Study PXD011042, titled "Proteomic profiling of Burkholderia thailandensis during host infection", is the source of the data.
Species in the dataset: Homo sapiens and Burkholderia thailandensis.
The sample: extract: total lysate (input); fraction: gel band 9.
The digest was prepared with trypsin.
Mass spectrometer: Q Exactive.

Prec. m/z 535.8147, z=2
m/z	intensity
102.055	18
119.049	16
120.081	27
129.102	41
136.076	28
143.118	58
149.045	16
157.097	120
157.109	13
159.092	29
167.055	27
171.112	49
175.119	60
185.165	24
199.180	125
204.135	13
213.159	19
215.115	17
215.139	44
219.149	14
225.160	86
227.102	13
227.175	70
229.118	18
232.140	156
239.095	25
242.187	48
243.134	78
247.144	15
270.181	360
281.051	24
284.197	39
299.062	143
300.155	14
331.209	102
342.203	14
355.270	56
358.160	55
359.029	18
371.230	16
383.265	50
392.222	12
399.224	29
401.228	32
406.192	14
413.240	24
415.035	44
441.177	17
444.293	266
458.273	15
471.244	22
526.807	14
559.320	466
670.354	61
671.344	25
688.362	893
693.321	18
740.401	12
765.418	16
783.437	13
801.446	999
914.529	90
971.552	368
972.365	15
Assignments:
  175.12 y1 +R
  232.14 y2 +G
  331.21 y3 +V
  444.29 y4 +L
  559.32 y5 +D
  688.36 y6 +E
  801.45 y7 +L
  401.23 y7^2
  914.53 y8 +I
  971.55 y9 +G
  157.10 b2 +VG
  270.18 b3 +I
  383.27 b4 +L
  157.11 y1-H2O
  215.12 y2-NH3
  670.35 y6-H2O
  783.44 y7-H2O
  392.22 y7-H2O^2
  129.10 a2
  242.19 a3
  355.27 a4
  526.81 precursor-H2O^2
  143.12 int(GI-CO)
  171.11 int(GI)
  185.17 int(LV-CO)
  199.18 int(IL-CO)
  213.16 int(LV)
  215.14 int(LE-CO)
  227.18 int(IL)
  229.12 int(DL)
  243.13 int(LE)
  284.20 int(GIL)
  358.16 int(LED)
  413.24 int(GILE)
  471.24 int(ILED)
  102.06 E immonium
Top hit: VGILEDLVGR
Assignment confidence: 0.99
PTMs: none
Elemental formula: C47H83N13O15
Bond coverage: 9 of 9
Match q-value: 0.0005
Neutral mass: 1069.615 Da